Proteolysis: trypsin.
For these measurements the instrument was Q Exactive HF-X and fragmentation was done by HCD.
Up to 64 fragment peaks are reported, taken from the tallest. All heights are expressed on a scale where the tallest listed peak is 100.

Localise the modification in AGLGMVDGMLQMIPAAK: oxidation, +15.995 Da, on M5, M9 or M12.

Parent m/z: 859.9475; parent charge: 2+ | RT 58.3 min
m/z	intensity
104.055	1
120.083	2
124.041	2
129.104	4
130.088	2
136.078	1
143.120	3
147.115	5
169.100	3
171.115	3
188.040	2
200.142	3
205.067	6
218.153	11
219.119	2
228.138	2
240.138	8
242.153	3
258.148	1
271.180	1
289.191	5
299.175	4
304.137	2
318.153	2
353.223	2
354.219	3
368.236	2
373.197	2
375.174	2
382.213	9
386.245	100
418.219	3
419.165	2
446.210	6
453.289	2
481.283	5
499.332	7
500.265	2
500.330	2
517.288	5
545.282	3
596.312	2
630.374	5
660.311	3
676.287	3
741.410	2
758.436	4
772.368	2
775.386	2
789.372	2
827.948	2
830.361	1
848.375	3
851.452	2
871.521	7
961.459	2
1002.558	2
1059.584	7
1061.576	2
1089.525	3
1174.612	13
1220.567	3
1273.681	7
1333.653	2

Ion evidence (y10 at 1059.584, y11 at 1174.612 and y12 at 1273.681) fits M5, not M9. Ion evidence (y10 at 1059.584, y11 at 1174.612 and y12 at 1273.681) fits M5, not M12. The modification resides on M5; written in full, AGLGM(+15.99)VDGMLQMIPAAK.

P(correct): 0.99
Peak labels:
  104.055 immonium M
  129.104 y1-H2O
  130.088 y1-NH3
  143.120 int GL-CO
  147.115 y1
  169.100 int PA
  171.115 int GL
  200.142 y2-H2O
  205.067 int GM(+15.99)
  218.153 y2
  228.138 int GLG
  240.138 int PAA
  242.153 b3
  271.180 y3-H2O
  289.191 y3
  299.175 b4
  304.137 int GM(+15.99)V
  318.153 int LGM(+15.99)
  353.223 int IPAA
  368.236 y4-H2O
  373.197 int MLQ
  375.174 int GLGM(+15.99)
  382.213 b5-CH4SO
  386.245 y4
  418.219 a5
  419.165 int GM(+15.99)VD
  446.210 b5
  481.283 b6-CH4SO
  499.332 y5
  517.288 a6
  545.282 b6
  596.312 b7-CH4SO
  630.374 y6
  660.311 b7
  741.410 y7-NH3
  758.436 y7
  827.948 parent-CH4SO(2+)
  830.361 b9-H2O
  848.375 b9
  871.521 y8
  961.459 b10
  1002.558 y9
  1059.584 y10
  1089.525 b11
  1174.612 y11
  1220.567 b12
  1273.681 y12
  1333.653 b13